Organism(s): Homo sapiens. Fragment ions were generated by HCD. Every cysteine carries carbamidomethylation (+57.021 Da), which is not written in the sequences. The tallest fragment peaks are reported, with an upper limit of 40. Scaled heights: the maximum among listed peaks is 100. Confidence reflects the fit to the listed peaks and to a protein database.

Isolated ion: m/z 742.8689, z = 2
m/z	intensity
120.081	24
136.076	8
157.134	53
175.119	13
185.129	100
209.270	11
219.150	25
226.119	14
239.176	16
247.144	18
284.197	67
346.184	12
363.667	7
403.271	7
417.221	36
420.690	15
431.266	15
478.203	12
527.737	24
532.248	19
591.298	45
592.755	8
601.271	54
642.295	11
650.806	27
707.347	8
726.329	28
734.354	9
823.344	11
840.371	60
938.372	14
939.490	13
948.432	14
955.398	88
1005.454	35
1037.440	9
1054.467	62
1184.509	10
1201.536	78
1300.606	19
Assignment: ALVFVDNHDNQRG
Match probability: 99%
Close rivals: -
Elemental formula: C63H97N21O21 | Theoretical neutral mass: 1483.7168 Da | Precursor mass error: +4.3 ppm | Intensity explained: 79% | Neutral mass: 1483.723 Da
Matched peaks:
ion	m/z
immonium F	120.08
a(2)	157.13
b(2)	185.13
internal-VF-CO	219.15
internal-VF	247.14
b(3)	284.20
y(6)^2	363.67
a(4)	403.27
y(7)^2	420.69
b(4)	431.27
y(8)^2	478.20
y(9)^2	527.74
y(10)-NH3^2	592.76
y(10)^2	601.27
y(11)-NH3^2	642.30
y(11)^2	650.81
y(12)^2	707.35
y(6)	726.33
parent-NH3^2	734.35
y(7)-NH3	823.34
y(7)	840.37
y(8)-NH3	938.37
y(8)	955.40
y(9)-NH3	1037.44
y(9)	1054.47
y(10)-NH3	1184.51
y(10)	1201.54
y(11)	1300.61